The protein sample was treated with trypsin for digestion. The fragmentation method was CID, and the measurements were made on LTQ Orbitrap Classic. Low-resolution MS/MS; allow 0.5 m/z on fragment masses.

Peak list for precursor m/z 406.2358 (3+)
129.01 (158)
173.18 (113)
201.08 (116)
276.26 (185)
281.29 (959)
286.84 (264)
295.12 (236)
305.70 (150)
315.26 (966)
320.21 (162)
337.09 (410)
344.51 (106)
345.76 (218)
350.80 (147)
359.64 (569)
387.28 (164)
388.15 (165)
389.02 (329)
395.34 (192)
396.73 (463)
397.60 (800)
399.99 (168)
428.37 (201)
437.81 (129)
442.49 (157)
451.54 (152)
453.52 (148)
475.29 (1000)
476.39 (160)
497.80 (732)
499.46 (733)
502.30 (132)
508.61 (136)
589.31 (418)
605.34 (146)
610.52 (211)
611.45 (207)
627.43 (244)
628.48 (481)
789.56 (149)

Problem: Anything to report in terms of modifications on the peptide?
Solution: No modification to report.

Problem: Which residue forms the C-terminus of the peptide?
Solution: K, lysine.

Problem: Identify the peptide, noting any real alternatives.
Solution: FKEAIEALPAK - 99%

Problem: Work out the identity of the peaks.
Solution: 276.26 -> b2 | 295.12 -> b5++ | 315.26 -> y3 | 350.80 -> b6-H2O++ | 359.64 -> b6++ | 387.28 -> b3-H2O | 395.34 -> b7++ | 428.37 -> y4 | 499.46 -> y5 | 589.31 -> b5 | 628.48 -> y6 | 789.56 -> b7

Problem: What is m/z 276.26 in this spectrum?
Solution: At m/z 276.26 the ion is b2, which denotes the first 2 residues (FK), charge 1+.

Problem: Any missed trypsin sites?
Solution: Missed sites: 1, after K2.